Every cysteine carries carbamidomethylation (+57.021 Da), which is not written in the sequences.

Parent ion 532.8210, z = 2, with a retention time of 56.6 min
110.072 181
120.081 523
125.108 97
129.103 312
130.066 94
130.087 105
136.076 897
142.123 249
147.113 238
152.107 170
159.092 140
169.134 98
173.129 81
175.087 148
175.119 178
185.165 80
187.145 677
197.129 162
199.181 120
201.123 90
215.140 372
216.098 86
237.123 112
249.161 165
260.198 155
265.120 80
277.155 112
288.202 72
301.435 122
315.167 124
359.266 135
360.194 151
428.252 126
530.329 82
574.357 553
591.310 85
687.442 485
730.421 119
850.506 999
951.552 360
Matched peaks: 850.506 -> y7+, 136.076 -> imm Y, 187.145 -> a2+, 574.357 -> y5+, 687.442 -> y6+, 215.140 -> b2+, 951.552 -> y8+, 129.103 -> y1-H2O+, 147.113 -> y1+, 249.161 -> internal-YL-CO, 197.129 -> b2-H2O+, 260.198 -> y2+, 360.194 -> b3-H2O+, 359.266 -> y3+, 428.252 -> internal-LSQV, 315.167 -> internal-SQV, 277.155 -> internal-YL, 237.123 -> internal-TY-CO, 130.087 -> y1-NH3+, 201.123 -> internal-LS, 216.098 -> internal-SQ, 173.129 -> internal-LS-CO, 265.120 -> internal-TY
Suggested sequence: LTYLSQVLK
Match confidence: near certain, 99%
Modified residues: none
Formula: C50H85N11O14
Calculated mass: 1063.6277 Da
Backbone bonds with an ion: 7 of 8
Order not shown by the fragments: S5-Q6

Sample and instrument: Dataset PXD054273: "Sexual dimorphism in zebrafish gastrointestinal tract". The origin of the sample is Danio rerio. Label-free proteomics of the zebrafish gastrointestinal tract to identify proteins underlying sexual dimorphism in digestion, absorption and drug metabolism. Recorded for this sample: material: gastrointestinal tract. The peptides come from proteins digested with trypsin. MS instrument: Q Exactive HF | fragmentation: HCD.